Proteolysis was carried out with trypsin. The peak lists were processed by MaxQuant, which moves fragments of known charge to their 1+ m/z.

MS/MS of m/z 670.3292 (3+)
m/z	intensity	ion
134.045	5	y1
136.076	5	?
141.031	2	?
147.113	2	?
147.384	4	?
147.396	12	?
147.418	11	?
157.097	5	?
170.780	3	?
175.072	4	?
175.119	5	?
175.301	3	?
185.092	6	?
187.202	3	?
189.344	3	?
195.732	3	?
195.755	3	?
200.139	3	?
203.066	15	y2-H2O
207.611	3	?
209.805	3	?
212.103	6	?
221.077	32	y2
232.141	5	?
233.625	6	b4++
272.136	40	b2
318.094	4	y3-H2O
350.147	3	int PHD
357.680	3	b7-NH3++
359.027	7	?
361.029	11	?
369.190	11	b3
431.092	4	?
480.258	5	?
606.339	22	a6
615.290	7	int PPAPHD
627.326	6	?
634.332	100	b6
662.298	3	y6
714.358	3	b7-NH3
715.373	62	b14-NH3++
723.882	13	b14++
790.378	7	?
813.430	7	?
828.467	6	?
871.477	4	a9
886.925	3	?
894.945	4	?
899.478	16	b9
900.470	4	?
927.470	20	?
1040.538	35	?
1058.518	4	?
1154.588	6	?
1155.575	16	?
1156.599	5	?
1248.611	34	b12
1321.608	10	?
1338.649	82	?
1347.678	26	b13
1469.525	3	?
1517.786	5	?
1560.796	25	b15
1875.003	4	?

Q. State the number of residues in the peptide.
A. It contains 19 residues.

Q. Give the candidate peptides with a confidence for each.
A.
* RDPPPAPPAPHDVVNLDSD | secure